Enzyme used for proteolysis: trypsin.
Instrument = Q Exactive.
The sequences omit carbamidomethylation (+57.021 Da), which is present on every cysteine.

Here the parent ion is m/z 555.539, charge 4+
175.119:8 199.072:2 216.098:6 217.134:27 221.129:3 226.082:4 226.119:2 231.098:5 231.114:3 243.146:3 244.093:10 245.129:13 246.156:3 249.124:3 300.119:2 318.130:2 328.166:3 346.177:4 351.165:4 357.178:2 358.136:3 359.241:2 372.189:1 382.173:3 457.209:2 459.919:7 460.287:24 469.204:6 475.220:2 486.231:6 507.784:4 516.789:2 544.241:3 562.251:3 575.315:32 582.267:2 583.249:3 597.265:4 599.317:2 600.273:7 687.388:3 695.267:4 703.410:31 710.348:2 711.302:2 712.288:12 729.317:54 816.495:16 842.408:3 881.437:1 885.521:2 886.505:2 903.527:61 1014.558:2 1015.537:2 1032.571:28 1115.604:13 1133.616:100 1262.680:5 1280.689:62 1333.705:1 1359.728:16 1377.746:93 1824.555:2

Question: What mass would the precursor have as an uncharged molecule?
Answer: 2218.127 Da, where the mass equals 4 times (m/z − 1.00728).

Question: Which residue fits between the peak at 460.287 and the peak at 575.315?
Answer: The gap equals 115.028 and corresponds to aspartate (D), which has a residue mass of 115.027.

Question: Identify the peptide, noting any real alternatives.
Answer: NENKNELPFTESLKDTIAR - 99%

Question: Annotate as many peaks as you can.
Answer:
y10+ 1133.616
y12+ 1377.746
y11+ 1280.689
y8+ 903.527
b6+ 729.317
y5+ 575.315
y6+ 703.410
y9+ 1032.571
internal PF-CO 217.134
y4+ 460.287
y7+ 816.495
y12-H2O+ 1359.728
y10-H2O+ 1115.604
internal PF 245.129
b6-NH3+ 712.288
b2+ 244.093
y1+ 175.119
b5+ 600.273
y12+++ 459.919
b4+ 486.231
b4-NH3+ 469.204
a2+ 216.098
y11-H2O+ 1262.680
internal TE 231.098
internal PFT 346.177
y9-H2O++ 507.784
b2-H2O+ 226.082
internal PFT-H2O 328.166
internal PFTES 562.251
b3+ 358.136
internal FT-H2O 231.114
b7+ 842.408
internal NK 243.146
b5-NH3+ 583.249
internal FT 249.124
y2+ 246.156
internal FT-CO 221.129
y9++ 516.789
internal TES 318.130
y8-NH3+ 886.505
internal TES-H2O 300.119
internal PFTE 475.220
internal NEL 357.178
y9-H2O+ 1014.558
y3+ 359.241
b6-H2O+ 711.302
y8-H2O+ 885.521
b5-H2O+ 582.267
y9-NH3+ 1015.537
internal ENK 372.189

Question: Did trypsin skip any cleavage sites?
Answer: Cleavage was missed after K4 and K14, for a total of 2.